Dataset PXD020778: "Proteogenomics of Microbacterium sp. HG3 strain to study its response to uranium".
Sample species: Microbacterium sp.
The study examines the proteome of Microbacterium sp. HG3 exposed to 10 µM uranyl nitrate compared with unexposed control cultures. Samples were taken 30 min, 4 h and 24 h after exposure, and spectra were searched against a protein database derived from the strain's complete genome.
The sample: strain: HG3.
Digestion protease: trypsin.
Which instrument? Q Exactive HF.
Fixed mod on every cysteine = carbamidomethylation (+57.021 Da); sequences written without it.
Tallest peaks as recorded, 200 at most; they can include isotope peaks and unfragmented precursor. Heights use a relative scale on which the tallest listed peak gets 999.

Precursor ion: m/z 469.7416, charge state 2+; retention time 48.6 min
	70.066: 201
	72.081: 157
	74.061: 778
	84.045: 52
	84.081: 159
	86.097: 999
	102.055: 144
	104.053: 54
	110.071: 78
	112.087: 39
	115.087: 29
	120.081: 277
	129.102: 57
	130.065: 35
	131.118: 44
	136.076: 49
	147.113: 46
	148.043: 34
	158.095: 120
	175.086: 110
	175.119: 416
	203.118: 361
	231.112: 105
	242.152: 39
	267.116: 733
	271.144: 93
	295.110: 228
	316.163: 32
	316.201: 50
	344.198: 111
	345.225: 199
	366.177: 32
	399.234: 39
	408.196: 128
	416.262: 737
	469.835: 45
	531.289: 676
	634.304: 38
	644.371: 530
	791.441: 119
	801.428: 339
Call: M(ox)FLDAGIR
Reliability: near certain
Chemical formula: C41H67N11O12S | Calculated monoisotopic mass: 937.4691 Da | Precursor error: -0.5 ppm | Explained intensity: 65% | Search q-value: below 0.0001 | Source protein: UDP-N-acetylmuramate--L-alanine ligase (murC, A0AAD3X627) | Location: 33-40 | Order not shown by the fragments: G6-I7
Peak identities: 86.097 imm L/I; 104.053 imm M; 112.087 imm R-NH3; 120.081 imm F; 158.095 y1-NH3; 175.119 y1; 231.112 b2-CH4SO; 242.152 int(AGI); 267.116 a2; 295.110 b2; 344.198 b3-CH4SO; 345.225 y3; 399.234 y4-NH3; 408.196 b3; 416.262 y4; 531.289 y5; 644.371 y6; 791.441 y7